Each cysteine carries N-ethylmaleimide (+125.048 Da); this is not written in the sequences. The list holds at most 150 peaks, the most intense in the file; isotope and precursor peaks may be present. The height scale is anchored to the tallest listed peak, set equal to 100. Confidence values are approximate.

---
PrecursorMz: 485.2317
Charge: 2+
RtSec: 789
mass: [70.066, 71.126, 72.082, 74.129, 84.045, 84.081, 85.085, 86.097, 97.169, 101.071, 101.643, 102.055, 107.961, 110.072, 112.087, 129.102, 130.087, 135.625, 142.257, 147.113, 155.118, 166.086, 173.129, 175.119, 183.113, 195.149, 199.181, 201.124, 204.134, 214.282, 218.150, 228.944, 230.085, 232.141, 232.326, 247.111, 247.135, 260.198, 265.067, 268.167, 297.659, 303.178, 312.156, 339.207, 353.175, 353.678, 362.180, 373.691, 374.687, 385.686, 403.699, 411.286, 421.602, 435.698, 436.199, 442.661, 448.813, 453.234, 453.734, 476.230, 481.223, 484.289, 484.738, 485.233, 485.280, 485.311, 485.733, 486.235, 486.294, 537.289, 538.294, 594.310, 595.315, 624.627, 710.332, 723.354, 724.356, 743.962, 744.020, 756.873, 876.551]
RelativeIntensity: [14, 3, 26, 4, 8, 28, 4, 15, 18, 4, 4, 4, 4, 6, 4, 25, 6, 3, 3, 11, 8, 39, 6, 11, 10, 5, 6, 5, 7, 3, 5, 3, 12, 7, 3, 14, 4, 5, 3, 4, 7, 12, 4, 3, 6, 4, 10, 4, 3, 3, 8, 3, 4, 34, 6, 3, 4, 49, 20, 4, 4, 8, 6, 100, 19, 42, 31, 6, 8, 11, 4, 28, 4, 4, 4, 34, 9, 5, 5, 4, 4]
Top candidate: VM(+15.99)EGPHAGR (99%)
PTMs: oxidation on M2; Share of listed intensity explained: 56%; Protein: Transcription elongation factor SPT5 (Spt5, Q9V460); Location: 643-651; Protein's organism: Drosophila melanogaster; Neutral mass: 968.449 Da; Residues whose order the peaks leave open: P5-H6
Peak labels: 485.233 (p^2+) | 453.234 (p-64^2+) | 723.354 (y7) | 435.698 (y8^2+) | 485.733 (p^2+ isotope) | 594.310 (y6) | 72.082 (Imm-V) | 453.734 (p-64^2+ isotope) | 70.066 (Imm-P) | 247.111 (b2) | 303.178 (y3) | 537.289 (y5) | 175.119 (y1) | 362.180 (y7^2+) | 183.113 (b2-64) | 724.356 (y7 isotope) | 403.699 (y8-64^2+) | 84.045 (Imm-E-18) | 297.659 (y6^2+) | 232.141 (y2) | 486.235 (p^2+ 2nd isotope) | 353.175 (y7-18^2+) | 110.072 (Imm-H) | 436.199 (y8^2+ isotope) | 595.315 (y6 isotope) | 476.230 (p-18^2+) | 538.294 (y5 isotope) | 112.087 (Imm-R-17) | 353.678 (y7-18^2+ isotope) | 102.055 (Imm-E) | 312.156 (b3-64)

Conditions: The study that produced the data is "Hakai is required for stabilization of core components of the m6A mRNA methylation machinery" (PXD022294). organism=Drosophila melanogaster. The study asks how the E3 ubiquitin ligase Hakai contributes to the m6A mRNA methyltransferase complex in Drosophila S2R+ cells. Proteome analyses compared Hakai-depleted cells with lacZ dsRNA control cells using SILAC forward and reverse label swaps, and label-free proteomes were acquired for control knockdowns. Sample conditions: strain: S2R+; material: cells; genotype: control knockdown (lacZ dsRNA). Protein cleavage by trypsin. The instrument in this experiment was Q Exactive Plus; ions were fragmented by HCD.